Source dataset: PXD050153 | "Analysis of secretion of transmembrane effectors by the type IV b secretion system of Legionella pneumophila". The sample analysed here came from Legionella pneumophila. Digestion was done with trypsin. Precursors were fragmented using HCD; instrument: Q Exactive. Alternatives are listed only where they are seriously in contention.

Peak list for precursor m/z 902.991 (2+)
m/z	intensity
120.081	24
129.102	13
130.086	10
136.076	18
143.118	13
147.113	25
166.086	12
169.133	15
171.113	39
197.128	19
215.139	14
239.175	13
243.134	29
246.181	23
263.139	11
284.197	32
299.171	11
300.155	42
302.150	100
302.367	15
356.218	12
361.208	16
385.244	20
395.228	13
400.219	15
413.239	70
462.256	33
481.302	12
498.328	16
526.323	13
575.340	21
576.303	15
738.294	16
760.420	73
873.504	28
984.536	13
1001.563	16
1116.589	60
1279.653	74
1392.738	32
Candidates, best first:
- IGLELYDQLGQITDVK - very strong, 99%
Chemical formula: C81H133N19O27 | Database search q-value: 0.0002 | Protein: Outer-membrane lipoprotein carrier protein (lolA, Q5X4E7) | Residues whose order the peaks leave open: I1-G2, G10-Q11
Marked peaks:
120.081	24	?
129.102	13	y1-H2O+
130.086	10	y1-NH3+
136.076	18	immonium Y
143.118	13	a2+
147.113	25	y1+
166.086	12	?
169.133	15	?
171.113	39	b2+
197.128	19	int IT-H2O
215.139	14	int IT
239.175	13	?
243.134	29	int LE
246.181	23	y2+
263.139	11	?
284.197	32	b3+
299.171	11	int QLG
300.155	42	int GLE
302.150	100	?
302.367	15	?
356.218	12	int LEL
361.208	16	y3+
385.244	20	a4+
395.228	13	b4-H2O+
400.219	15	int GQIT
413.239	70	b4+
462.256	33	y4+
481.302	12	?
498.328	16	a5+
526.323	13	b5+
575.340	21	y5+
576.303	15	?
738.294	16	?
760.420	73	y7+
873.504	28	y8+
984.536	13	y9-NH3+
1001.563	16	y9+
1116.589	60	y10+
1279.653	74	y11+
1392.738	32	y12+